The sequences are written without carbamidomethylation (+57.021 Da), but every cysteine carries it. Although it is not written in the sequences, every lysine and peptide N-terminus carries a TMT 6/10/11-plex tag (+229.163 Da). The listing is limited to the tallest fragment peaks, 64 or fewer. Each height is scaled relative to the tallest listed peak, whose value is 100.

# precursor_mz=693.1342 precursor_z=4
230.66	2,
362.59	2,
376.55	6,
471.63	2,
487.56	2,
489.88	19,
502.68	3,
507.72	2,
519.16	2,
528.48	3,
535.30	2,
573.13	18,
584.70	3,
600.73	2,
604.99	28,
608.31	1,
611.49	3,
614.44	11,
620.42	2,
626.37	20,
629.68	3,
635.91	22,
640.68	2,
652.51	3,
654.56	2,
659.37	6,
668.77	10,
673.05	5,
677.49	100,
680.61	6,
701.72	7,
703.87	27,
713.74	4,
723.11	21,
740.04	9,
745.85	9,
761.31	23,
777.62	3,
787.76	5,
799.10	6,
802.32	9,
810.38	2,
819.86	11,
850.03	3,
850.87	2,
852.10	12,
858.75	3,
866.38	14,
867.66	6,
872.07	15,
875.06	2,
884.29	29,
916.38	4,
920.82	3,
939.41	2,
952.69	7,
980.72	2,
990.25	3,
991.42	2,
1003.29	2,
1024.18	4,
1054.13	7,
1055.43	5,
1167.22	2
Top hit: FM(+15.99)QASEDLLKEHYVDLK (confidence 99%)
Theoretical neutral mass: 2768.5027 Da; Precursor error: +1.8 ppm; Measured neutral mass: 2768.508 Da
Annotated peaks: 866.38 = y_5 | 745.85 = y_8²⁺ | 802.32 = y_9²⁺ | 858.75 = y_10²⁺ | 980.72 = y_12²⁺ | 1024.18 = y_13²⁺ | 723.11 = b_4 | 810.38 = b_5 | 939.41 = b_6 | 640.68 = b_9²⁺ | 819.86 = b_10²⁺ | 884.29 = b_11²⁺ | 761.31 = b_15³⁺ | 677.49 = y_13-NH3³⁺ or y_13-H2O³⁺

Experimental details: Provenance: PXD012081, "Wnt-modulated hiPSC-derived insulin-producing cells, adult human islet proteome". Organism: Homo sapiens. Conditions of this sample: run type: fraction series; material: hiPSC-derived pancreatic endocrine cells and adult pancreatic islets (mixed in TMT pool); extract: basic pH reversed-phase peptide fraction. The peptides result from digestion with trypsin. Run on Orbitrap Fusion, fragmented with CID. MS2 resolution: low (0.5 m/z tolerance).